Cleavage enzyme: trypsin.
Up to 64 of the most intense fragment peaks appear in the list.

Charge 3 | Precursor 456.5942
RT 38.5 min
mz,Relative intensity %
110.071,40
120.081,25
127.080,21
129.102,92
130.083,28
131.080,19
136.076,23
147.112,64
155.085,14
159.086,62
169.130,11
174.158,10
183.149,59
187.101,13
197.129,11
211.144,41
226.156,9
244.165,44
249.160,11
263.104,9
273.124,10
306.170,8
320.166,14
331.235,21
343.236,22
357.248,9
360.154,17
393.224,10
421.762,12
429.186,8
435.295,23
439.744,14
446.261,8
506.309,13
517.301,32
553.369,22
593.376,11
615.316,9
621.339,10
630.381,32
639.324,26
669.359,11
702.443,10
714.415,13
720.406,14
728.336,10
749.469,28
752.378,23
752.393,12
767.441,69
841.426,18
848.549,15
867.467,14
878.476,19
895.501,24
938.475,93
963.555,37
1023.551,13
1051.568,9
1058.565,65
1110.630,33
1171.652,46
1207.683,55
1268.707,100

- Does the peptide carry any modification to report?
  No, nothing to report.

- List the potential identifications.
  VPLYQHLADLAK - 0.99

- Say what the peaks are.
  y1 at 147.112 | y3 at 331.235 | y4 at 446.261 | y5 at 517.301 | y6 at 630.381 | y7 at 767.441 | y8 at 895.501 | y9 at 1058.565 | y10 at 1171.652 | y11 at 1268.707 | b2 at 197.129 | y1-H2O at 129.102 | y8-NH3 at 878.476 | y8-NH3^2 at 439.744 | internal YQH at 429.186 | internal PLYQH at 639.324 | immonium H at 110.071 | immonium Y at 136.076